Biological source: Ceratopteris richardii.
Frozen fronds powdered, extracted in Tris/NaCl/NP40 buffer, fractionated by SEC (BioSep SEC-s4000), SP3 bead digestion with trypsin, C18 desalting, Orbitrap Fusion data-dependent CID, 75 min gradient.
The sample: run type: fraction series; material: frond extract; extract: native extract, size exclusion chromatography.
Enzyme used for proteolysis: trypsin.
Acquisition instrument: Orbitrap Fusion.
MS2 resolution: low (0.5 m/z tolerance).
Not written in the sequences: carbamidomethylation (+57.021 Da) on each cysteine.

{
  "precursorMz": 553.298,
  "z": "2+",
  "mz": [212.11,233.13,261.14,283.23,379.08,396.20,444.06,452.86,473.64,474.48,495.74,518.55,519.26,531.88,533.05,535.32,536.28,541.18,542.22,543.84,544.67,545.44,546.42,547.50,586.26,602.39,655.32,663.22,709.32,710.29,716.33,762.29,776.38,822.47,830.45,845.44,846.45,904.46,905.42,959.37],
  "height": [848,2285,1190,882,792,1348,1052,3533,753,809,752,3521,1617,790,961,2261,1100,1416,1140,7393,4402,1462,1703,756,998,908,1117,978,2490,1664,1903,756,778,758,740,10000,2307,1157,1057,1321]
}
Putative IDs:
1) FIENGAVVEK [0.99]
Calculated monoisotopic mass: 1104.5815 Da; Bond coverage: 5 of 9; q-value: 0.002; Organism: Ceratopteris richardii; Cleavage: one end was not made by the enzyme; Stretches of unproven order: F1-I2, G5-V8
Peak identities: y6 (602.39) | y7 (716.33) | y8 (845.44) | b2 (261.14) | b8 (830.45) | b9 (959.37) | a2 (233.13) | parent-H2O 2+ (543.84) | y8 M+1 (846.45)